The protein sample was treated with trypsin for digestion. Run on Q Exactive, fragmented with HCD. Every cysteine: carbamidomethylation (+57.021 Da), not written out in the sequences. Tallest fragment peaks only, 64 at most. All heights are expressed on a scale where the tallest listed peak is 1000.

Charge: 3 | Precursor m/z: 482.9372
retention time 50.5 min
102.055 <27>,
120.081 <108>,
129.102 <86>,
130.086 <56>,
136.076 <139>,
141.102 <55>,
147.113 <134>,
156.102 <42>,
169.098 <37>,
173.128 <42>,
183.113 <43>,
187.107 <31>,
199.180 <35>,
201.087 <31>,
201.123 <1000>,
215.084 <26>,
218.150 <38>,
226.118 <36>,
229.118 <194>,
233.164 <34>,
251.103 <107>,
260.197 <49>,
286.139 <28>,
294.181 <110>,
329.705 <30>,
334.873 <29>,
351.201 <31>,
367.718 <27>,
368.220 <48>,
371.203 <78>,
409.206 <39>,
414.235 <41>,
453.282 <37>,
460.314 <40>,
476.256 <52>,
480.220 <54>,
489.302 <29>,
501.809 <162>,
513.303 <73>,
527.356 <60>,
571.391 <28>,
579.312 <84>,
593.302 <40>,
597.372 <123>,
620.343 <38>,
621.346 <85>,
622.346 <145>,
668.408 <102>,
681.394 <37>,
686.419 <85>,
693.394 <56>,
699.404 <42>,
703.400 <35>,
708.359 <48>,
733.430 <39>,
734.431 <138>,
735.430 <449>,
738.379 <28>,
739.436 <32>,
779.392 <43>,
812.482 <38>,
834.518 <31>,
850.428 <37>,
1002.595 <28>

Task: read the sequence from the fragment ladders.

The precursor sits at m/z 482.9372 with charge 3+, so the neutral mass is 1445.790 Da.

y series, C-terminal residue first, counted from water plus a proton (19.018):
y1 147.113: +128.095 = K
y2 294.181: +147.068 = F
y3 409.206: +115.025 = D
y5 579.312: +170.106 = a gap that fits A + V, or G + L/I (order open)
y6 708.359: +129.047 = E
y7 779.392: +71.033 = A
y8 850.428: +71.036 = A
Intact peptide (MH+) less the final y ion: 596.37 = a stretch of undetermined residues

b series from the N-terminal end, starting value H+ (1.007):
b? 371.203: +370.196 = a stretch of undetermined residues
b? 597.372: +226.169 = possibly L/I + L/I
b? 668.408: +71.036 = A

From these steps alone: [gap 370.196][gap 226.169]AAE[gap 170.106]DFK.

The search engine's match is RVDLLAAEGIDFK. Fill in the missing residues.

- RVD: calculated 370.196, observed 370.196
- LL: calculated 226.168, observed 226.169
- GI: calculated 170.106, observed 170.106
Peptide mass: 1445.788 Da (calculated).

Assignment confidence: 0.99
Annotated peaks: 147.113 -> y1, 294.181 -> y2, 409.206 -> y3, 579.312 -> y5, 708.359 -> y6, 779.392 -> y7, 850.428 -> y8, 371.203 -> b3, 597.372 -> b5, 668.408 -> b6, 129.102 -> y1-H2O, 130.086 -> y1-NH3, 102.055 -> imm. E